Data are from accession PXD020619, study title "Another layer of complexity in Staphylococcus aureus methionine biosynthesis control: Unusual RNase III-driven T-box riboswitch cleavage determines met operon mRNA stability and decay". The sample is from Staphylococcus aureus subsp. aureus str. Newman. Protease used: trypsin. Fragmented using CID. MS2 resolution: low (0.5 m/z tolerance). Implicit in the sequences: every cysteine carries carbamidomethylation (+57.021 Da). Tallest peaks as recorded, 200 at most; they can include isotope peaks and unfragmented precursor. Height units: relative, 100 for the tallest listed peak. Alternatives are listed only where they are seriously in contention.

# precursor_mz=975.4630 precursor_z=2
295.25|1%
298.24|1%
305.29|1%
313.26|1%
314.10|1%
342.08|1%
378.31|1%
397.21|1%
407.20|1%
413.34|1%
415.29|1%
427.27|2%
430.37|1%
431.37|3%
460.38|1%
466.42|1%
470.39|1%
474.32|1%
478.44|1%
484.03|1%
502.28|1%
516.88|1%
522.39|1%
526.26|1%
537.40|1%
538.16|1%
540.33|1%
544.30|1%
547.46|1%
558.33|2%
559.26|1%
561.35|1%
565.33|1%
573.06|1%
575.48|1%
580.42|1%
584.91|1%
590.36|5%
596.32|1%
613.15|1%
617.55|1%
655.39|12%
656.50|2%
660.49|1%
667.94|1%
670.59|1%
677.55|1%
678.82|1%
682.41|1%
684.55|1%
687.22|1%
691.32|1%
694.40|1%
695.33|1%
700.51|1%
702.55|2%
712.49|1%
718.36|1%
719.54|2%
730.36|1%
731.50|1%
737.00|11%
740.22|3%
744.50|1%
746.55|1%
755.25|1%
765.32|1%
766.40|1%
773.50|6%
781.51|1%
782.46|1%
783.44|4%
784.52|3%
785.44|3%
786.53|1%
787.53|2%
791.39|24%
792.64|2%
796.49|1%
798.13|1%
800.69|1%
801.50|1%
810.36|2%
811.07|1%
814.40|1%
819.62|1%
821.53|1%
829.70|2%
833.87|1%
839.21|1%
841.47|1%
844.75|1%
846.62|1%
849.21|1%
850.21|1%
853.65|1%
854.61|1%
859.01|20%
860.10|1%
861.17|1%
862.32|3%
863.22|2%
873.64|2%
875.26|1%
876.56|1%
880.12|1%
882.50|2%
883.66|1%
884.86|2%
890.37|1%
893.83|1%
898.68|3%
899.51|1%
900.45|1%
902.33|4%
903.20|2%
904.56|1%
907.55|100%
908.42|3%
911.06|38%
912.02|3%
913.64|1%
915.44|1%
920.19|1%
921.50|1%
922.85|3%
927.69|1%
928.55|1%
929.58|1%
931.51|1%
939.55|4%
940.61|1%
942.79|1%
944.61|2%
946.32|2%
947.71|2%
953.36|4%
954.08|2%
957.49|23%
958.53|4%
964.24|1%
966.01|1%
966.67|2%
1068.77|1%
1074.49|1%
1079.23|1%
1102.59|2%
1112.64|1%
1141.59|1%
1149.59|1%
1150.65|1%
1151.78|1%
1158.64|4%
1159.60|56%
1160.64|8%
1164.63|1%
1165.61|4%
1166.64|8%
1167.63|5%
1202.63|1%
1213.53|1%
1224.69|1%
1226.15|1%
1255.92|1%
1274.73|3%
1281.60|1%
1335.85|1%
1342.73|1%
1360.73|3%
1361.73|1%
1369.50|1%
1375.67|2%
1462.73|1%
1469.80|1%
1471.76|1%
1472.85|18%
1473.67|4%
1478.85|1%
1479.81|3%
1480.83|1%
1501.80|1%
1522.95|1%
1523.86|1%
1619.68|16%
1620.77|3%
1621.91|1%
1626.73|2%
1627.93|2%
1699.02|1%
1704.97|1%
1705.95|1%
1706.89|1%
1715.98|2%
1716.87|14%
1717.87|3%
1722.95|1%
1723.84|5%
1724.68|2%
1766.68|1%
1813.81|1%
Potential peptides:
#1 K[+8.0142]PPFPTDGYGYEYNQR[+10.0083], near certain
Elemental formula: C77[13C]12H122N16[15N]6O27
Monoisotopic mass: 1948.9074 Da
Precursor mass error: +2.1 ppm
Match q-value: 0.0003
Measured neutral mass: 1948.911 Da
Annotated peaks:
590.36	y4
939.55	y7
1159.60	y9
1274.73	y10
1472.85	y12
737.00	y12++
1619.68	y13
1716.87	y14
859.01	y14++
907.55	y15++
791.39	b7
1360.73	b12
898.68	y15-H2O++
773.50	b7-H2O
940.61	y7 isotope
1160.64	y9 isotope
1361.73	b12 isotope
1473.67	y12 isotope
1717.87	y14 isotope